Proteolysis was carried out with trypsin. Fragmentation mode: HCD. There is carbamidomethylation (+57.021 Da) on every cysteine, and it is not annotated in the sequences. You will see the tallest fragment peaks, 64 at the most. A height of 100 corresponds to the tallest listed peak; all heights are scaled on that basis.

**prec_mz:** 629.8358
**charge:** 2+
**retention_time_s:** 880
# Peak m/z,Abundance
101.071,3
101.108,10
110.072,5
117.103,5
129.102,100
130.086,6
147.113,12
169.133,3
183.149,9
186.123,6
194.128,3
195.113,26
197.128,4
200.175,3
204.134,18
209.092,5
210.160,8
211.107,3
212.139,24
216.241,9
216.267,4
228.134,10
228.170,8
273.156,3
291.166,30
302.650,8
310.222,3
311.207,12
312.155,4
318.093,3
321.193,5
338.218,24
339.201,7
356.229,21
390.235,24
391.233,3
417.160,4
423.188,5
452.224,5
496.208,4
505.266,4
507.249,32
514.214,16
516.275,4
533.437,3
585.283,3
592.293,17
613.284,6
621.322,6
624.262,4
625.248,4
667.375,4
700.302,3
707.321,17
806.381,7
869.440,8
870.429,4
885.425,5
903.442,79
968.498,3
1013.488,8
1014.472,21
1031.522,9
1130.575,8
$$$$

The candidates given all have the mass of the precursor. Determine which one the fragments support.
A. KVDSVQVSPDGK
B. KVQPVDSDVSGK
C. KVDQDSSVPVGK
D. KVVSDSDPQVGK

The peptide is KVQPVDSDVSGK (B).

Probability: 0.99
What each peak is: y1-H2O+ at 129.102, y9+ at 903.442, y10-H2O++ at 507.249, y3+ at 291.166, y4+ at 390.235, b3-H2O+ at 338.218, b3+ at 356.229, y10-NH3+ at 1014.472, y2+ at 204.134, y7+ at 707.321, y6+ at 592.293, int. PVDSD at 514.214, y1+ at 147.113, a1+ at 101.108, int. VQ at 228.134, b2-H2O+ at 210.160, b8+ at 869.440, y11+ at 1130.575, b2+ at 228.170, y10-H2O+ at 1013.488, b3-NH3+ at 339.201, y8+ at 806.381, y2-H2O+ at 186.123, y1-NH3+ at 130.086, precursor-NH3++ at 621.322, int. PVDSDV at 613.284, y9++ at 452.224, y9-H2O+ at 885.425, y5+ at 505.266, int. PVD at 312.155, b6+ at 667.375, int. PV at 197.128, int. VDSD at 417.160, Q immonium at 101.071, int. DSD at 318.093, y3-H2O+ at 273.156, b9+ at 968.498, int. PV-CO at 169.133, a2+ at 200.175